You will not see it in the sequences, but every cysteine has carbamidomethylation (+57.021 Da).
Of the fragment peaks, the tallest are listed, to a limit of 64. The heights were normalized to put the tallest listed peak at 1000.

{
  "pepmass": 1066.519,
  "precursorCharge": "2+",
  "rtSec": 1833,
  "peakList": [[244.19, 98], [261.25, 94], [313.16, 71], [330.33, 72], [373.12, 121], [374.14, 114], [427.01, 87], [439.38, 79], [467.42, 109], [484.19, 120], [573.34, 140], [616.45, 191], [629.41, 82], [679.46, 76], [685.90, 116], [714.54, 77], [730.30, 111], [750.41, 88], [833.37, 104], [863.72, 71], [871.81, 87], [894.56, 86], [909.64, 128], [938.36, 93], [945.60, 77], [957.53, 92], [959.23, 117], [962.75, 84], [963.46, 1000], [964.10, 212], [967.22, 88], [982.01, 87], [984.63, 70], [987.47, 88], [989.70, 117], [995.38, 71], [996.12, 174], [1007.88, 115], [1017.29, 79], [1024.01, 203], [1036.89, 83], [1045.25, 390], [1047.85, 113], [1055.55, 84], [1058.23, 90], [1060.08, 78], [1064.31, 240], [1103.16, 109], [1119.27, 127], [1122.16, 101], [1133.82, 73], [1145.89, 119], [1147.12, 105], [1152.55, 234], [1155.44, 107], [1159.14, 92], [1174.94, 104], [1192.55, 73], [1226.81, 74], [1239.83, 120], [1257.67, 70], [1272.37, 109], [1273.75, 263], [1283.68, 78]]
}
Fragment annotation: nothing assigned
Leading candidate: no confident match

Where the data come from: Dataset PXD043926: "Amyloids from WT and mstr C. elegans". Origin (species): Caenorhabditis elegans. Digest: trypsin. Instrument: Orbitrap Fusion Lumos (fragmentation by HCD). The fragment scans are low resolution (about ±0.5 m/z).